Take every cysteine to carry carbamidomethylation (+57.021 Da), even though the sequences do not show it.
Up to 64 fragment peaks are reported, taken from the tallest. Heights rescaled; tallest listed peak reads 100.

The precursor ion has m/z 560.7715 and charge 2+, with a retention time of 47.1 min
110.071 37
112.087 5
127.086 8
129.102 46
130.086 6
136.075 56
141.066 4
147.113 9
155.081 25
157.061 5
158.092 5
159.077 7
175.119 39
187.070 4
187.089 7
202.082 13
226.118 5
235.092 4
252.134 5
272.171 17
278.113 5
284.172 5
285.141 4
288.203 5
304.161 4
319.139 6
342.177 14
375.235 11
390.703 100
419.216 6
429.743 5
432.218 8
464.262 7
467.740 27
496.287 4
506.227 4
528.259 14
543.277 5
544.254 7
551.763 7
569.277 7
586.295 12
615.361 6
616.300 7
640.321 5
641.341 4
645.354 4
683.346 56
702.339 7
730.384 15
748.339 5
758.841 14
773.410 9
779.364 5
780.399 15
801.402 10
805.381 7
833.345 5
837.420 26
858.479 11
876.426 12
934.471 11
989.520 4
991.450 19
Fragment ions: y1 at 175.119, y2 at 304.161, y4 at 432.218, y6 at 586.295, y7 at 683.346, y7²⁺ at 342.177, y8 at 780.399, y8²⁺ at 390.703, y9 at 837.420, y9²⁺ at 419.216, y10 at 934.471, y10²⁺ at 467.740, b2 at 187.070, y1-NH3 at 158.092, y6-NH3²⁺ at 285.141, a2 at 159.077, prec-H2O²⁺ at 551.763, int. PG-CO at 127.086, int. PG at 155.081, int. GPA at 226.118, int. PGP at 252.134, immonium R-NH3 at 112.087
Interpretation: GEPGPPGPAGER
Confidence: 99%
Elemental formula: C47H73N15O17; Calculated monoisotopic mass: 1119.5309 Da; Precursor mass error: -2.2 ppm; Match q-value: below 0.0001; Organism: Mus musculus; Observed mass: 1119.528 Da; Order taken from the database: G1-E2, G7-P8, A9-G10

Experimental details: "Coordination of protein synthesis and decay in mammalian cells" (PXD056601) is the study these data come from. The sample analysed here came from Mus musculus. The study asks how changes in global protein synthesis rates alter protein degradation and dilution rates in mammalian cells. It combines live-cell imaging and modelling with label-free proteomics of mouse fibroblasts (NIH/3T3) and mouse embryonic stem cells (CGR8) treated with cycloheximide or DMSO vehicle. Peptides were generated by digestion with trypsin. MS/MS on Orbitrap Exploris 480, fragmentation by HCD.